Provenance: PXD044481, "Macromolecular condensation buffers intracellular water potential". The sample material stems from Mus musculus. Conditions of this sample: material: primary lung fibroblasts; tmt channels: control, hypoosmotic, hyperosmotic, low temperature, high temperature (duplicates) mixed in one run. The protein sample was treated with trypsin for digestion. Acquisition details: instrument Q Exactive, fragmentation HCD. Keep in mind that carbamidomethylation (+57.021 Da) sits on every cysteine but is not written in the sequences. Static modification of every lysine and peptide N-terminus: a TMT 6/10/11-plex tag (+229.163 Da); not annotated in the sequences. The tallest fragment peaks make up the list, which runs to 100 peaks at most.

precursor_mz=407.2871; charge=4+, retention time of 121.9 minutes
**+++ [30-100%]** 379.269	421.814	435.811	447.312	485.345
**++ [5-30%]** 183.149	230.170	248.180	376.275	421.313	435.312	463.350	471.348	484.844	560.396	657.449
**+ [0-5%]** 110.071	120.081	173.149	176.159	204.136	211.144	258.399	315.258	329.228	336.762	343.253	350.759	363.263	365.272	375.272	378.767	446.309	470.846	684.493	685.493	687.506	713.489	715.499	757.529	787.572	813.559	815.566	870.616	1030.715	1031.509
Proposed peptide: LKGIVPLAK
P(correct): 0.99
Alternatives: n/a
Elemental formula: C69[13C]12H143N14[15N]3O16
Bonds covered: 8 of 8
Protein match: Protein disulfide-isomerase A3 (Pdia3, P27773)
Position in protein: 74-82
Organism: Mus musculus
Precursor neutral mass: 1625.119 Da
Order not fixed by the main ion series: none
Annotation: b4++ at 435.81 | y2+ at 447.31 | b5++ at 485.35 | b3++ at 379.27 | y1+ at 376.28 | tag ion at 230.17 | y3+ at 560.40 | int. PL-CO at 183.15 | y4+ at 657.45 | b2++ at 350.76 | int. PL at 211.14 | y4++ at 329.23 | b1+ at 343.25 | b4+ at 870.62 | b3+ at 757.53 | a1+ at 315.26